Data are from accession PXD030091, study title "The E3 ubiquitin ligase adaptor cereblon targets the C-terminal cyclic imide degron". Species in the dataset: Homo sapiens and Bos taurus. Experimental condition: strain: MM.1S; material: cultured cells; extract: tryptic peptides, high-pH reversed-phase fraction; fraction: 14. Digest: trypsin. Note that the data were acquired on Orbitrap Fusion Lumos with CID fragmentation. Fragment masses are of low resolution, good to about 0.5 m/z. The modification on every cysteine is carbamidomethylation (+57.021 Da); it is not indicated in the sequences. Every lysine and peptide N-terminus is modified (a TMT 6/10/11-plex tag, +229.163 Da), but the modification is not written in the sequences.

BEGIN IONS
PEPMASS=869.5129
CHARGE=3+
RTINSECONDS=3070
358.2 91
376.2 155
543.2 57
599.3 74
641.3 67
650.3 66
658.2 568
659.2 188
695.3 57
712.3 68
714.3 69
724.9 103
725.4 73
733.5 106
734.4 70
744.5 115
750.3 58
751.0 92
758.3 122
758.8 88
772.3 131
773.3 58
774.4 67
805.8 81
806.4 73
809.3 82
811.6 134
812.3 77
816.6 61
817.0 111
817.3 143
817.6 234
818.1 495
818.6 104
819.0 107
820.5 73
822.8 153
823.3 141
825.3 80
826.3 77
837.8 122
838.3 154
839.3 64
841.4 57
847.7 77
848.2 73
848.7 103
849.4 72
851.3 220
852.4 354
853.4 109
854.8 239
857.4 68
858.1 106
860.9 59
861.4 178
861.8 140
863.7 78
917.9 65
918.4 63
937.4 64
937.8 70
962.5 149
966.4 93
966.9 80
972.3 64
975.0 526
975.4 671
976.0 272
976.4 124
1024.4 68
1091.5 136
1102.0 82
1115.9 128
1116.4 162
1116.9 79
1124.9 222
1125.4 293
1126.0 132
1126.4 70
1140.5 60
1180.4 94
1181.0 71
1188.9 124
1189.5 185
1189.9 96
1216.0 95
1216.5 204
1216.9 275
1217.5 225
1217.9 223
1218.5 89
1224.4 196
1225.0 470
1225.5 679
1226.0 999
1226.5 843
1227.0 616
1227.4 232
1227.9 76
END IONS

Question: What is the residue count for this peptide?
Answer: 15 amino acid residues.

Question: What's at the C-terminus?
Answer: It is lysine (K).

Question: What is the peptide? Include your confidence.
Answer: QGQDNLSSVKETQKK
Confidence: very strong
Next best: nothing close

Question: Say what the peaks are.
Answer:
ion	m/z
y11 2+	975.4
b4	658.2
y8 2+	818.1
y14 2+	1125.4
b4 13C	659.2
y3 or y9 2+	861.4
b14 2+ or y14-H2O 2+	1116.4
y1	376.2
y4	962.5
b11 2+	823.3
y5	1091.5
b5	772.3
y2	733.5
b1 or y1-H2O	358.2
b13 2+	937.8
b4-NH3	641.3
y7 2+	774.4
b5 13C	773.3
b3	543.2

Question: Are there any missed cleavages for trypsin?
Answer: 2, after K10 and K14.